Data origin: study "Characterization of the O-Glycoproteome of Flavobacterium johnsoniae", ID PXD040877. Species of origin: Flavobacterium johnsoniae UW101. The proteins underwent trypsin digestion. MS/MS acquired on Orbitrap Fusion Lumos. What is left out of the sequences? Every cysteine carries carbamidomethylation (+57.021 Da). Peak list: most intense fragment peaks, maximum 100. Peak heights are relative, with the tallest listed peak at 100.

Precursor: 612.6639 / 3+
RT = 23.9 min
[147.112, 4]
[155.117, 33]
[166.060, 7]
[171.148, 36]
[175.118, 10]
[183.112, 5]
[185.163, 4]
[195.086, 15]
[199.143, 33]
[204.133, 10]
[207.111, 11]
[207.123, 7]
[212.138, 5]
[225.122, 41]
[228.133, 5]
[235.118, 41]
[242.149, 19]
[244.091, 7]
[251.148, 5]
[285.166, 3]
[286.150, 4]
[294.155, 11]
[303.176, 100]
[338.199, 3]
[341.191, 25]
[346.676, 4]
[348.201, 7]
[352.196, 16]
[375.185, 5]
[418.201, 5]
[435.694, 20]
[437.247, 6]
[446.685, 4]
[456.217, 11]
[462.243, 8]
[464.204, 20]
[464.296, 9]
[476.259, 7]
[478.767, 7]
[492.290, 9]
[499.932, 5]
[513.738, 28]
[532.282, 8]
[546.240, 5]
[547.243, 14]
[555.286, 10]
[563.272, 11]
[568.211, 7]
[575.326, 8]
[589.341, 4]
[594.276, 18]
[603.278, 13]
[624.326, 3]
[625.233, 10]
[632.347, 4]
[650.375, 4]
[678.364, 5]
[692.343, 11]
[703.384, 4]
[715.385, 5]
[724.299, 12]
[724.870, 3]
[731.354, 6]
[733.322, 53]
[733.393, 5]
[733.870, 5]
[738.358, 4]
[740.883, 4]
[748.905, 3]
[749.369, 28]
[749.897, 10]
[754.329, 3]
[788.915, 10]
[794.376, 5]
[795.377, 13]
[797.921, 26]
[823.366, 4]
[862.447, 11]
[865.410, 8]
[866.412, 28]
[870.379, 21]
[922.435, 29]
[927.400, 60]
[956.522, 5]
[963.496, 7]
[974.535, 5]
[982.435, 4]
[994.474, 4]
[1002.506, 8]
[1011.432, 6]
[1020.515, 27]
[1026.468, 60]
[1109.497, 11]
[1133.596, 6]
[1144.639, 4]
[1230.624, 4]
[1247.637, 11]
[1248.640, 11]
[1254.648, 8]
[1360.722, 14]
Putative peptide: NLGGIKFDFASPIDTLK (more likely than not, 80%); something else (less likely, 20%)
Neutral mass: 1834.970 Da
Interpreted peaks: 147.112 y1, 228.133 b2, 437.247 b5-H2O, 532.282 b10(2+), 624.326 b12(2+), 788.915 b15(2+), 1230.624 b12-NH3, 1247.637 b12, 1248.640 b12 iso1, 1360.722 b13